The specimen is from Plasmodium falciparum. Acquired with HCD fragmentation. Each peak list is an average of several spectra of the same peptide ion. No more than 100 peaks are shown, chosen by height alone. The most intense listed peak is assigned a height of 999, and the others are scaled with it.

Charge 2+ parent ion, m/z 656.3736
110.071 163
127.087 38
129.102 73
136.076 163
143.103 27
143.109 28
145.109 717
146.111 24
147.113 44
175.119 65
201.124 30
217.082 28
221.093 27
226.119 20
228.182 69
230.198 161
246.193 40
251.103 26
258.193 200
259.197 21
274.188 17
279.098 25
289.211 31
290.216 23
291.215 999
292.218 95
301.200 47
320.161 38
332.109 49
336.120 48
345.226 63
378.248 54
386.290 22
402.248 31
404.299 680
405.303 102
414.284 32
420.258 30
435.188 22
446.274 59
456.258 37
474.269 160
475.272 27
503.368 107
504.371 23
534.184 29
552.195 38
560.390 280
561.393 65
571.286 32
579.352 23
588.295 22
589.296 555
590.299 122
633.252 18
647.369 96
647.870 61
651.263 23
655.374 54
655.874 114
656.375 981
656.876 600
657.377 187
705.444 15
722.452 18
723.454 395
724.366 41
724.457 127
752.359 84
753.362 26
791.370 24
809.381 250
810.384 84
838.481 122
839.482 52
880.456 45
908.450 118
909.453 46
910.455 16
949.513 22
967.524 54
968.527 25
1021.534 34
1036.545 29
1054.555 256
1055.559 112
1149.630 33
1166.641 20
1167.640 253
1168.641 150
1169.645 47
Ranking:
1. [iTRAQ4plex]-LSEDYGVLK[iTRAQ4plex] (confidence 0.99)
Modified residues: an iTRAQ 4-plex tag on the N-terminus and an iTRAQ 4-plex tag on K9 | Formula: C54[13C]6H98N12[15N]2O18 | Monoisotopic mass: 1310.7326 Da | Backbone bonds with an ion: 8 of 8
Identified fragments:
imm(Y)	136.076
cleaved tag	145.109
cleaved tag iso1	146.111
internal SE	217.082
internal YG	221.093
a1	230.198
internal DY-CO	251.103
b1	258.193
b1 iso1	259.197
y1-NH3	274.188
internal DY	279.098
y1	291.215
y1 iso1	292.218
internal YGV	320.161
internal SED	332.109
internal DYG	336.120
b2	345.226
y2-H2O	386.290
y2	404.299
y2 iso1	405.303
internal DYGV	435.188
a3	446.274
b3-H2O	456.258
b3	474.269
b3 iso1	475.272
y3	503.368
y3 iso1	504.371
y4	560.390
y4 iso1	561.393
b4-H2O	571.286
b4	589.296
b4 iso1	590.299
precursor-H2O++	647.369
precursor-H2O++ iso1	647.870
precursor++	656.375
precursor++ iso1	656.876
precursor++ iso2	657.377
y5	723.454
a5	724.366
y5 iso1	724.457
b5	752.359
b5 iso1	753.362
b6-H2O	791.370
b6	809.381
b6 iso1	810.384
y6	838.481
y6 iso1	839.482
a7	880.456
b7	908.450
b7 iso1	909.453
b7 iso2	910.455
y7-H2O	949.513
y7	967.524
y7 iso1	968.527
b8	1021.534
y8-H2O	1036.545
y8	1054.555
y8 iso1	1055.559